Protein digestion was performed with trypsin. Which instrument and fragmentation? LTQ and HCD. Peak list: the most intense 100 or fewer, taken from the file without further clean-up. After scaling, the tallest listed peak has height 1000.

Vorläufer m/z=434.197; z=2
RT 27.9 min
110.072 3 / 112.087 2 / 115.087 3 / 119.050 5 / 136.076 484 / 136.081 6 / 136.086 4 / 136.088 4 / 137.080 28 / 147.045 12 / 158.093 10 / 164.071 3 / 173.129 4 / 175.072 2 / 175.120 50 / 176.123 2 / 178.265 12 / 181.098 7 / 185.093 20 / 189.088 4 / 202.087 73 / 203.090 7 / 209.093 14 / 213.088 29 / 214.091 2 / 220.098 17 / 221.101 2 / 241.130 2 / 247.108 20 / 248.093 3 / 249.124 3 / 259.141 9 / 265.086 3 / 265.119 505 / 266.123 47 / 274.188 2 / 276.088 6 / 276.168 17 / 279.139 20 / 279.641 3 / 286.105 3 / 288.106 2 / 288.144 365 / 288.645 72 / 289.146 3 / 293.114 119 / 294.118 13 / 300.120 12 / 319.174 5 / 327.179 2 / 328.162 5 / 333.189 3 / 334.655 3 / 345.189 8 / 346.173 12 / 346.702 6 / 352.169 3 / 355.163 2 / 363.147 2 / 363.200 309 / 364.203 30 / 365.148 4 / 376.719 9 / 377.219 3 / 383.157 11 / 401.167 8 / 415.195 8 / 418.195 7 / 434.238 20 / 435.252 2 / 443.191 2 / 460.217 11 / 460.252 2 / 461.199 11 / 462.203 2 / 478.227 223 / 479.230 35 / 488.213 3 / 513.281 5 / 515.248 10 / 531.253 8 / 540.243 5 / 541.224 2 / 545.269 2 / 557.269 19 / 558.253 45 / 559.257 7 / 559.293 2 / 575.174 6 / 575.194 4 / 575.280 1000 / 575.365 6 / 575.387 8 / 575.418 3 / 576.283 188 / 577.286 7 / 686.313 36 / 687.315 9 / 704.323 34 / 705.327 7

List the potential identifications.
YEPDSTR, firm

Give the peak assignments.
575.280 -> y5, 265.119 -> a2, 136.076 -> Y immonium, 288.144 -> y5^2+, 363.200 -> y3, 478.227 -> y4, 293.114 -> b2, 288.645 -> y5^2+ iso1, 175.120 -> y1, 266.123 -> a2 iso1, 558.253 -> y5-17, 686.313 -> y6-18, 479.230 -> y4 iso1, 704.323 -> y6, 364.203 -> y3 iso1, 213.088 -> int(PD), 279.139 -> y5-18^2+, 185.093 -> int(PD-28), 557.269 -> y5-18, 276.168 -> y2, 294.118 -> b2 iso1, 300.120 -> int(PDS), 346.173 -> y3-17, 460.217 -> y4-18, 461.199 -> y4-17, 158.093 -> y1-17, 687.315 -> y6-18 iso1, 259.141 -> y2-17, 345.189 -> y3-18, 401.167 -> int(PDST), 705.327 -> y6 iso1, 559.257 -> y5-17 iso1, 189.088 -> int(ST), 279.641 -> y5-18^2+ iso1, 289.146 -> y5^2+ iso2, 112.087 -> R-17 immonium, 462.203 -> y4-17 iso1, 176.123 -> y1 iso1, 214.091 -> int(PD) iso1

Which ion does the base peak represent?
Identity of m/z 575.280: y5 - the last 5 residues (PDSTR), charge 1+.

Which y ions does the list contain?
y1, y2, y3, y4, y5 and y6.

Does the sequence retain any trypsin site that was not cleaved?
None were missed.

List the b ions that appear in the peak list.
b2.